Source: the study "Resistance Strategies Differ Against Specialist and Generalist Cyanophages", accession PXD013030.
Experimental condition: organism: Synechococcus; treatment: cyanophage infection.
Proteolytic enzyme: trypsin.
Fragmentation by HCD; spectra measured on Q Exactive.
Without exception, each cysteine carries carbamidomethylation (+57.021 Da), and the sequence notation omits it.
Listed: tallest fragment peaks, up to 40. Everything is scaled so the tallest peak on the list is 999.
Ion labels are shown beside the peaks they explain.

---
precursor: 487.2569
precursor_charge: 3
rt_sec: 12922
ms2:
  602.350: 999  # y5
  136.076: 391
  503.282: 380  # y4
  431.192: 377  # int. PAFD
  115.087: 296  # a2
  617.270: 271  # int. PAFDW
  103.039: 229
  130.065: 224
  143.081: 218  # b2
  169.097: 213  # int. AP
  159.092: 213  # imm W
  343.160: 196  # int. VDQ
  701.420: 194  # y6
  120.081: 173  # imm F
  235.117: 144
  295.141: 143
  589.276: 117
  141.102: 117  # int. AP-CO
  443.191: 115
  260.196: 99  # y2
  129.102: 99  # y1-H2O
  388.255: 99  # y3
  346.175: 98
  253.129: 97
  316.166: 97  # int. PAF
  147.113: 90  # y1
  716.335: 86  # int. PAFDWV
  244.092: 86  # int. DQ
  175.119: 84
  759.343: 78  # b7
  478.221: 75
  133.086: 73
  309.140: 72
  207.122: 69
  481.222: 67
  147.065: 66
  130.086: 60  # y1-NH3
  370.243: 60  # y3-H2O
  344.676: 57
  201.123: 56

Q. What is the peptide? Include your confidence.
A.
* AAPAFDWVVDQLK (confidence 0.99)